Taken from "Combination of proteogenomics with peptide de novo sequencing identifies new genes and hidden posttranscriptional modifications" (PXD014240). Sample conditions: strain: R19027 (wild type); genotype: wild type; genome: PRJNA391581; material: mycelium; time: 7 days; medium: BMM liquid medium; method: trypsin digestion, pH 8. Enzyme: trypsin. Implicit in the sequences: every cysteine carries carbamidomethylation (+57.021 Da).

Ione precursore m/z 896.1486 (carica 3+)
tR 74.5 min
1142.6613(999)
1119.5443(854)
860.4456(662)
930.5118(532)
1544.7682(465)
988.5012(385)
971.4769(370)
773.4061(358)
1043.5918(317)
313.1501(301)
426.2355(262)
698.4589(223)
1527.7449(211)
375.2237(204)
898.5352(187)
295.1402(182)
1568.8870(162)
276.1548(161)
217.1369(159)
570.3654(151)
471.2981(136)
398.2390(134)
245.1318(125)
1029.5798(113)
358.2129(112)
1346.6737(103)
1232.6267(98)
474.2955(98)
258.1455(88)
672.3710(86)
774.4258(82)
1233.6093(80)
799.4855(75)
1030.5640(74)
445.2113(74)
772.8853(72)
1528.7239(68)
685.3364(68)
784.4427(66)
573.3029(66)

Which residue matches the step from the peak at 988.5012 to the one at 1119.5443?
That is a gap of 131.0431, so it matches methionine (M) (residue mass 131.0405).

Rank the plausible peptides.
1. IMAEKPLFIVPTNIMQSGNQVVEK: 99%

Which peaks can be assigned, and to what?
217.1369 (a2); 245.1318 (b2); 258.1455 (y2-H2O); 276.1548 (y2); 295.1402 (internal PTN-H2O); 313.1501 (internal PTN); 358.2129 (internal PLF); 375.2237 (y3); 426.2355 (internal AEKP); 445.2113 (b4); 471.2981 (internal PLFI); 474.2955 (y4); 570.3654 (internal PLFIV); 573.3029 (b5); 685.3364 (internal PTNIMQ); 772.8853 (y14^2); 773.4061 (y7); 784.4427 (b14^2); 860.4456 (y8); 930.5118 (b8); 971.4769 (y9-NH3); 988.5012 (y9); 1043.5918 (b9); 1119.5443 (y10); 1142.6613 (b10); 1232.6267 (y11); 1346.6737 (y12); 1527.7449 (y14-NH3); 1544.7682 (y14)

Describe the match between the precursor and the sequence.
The error is +0.2 ppm relative to the theoretical m/z of 896.1484.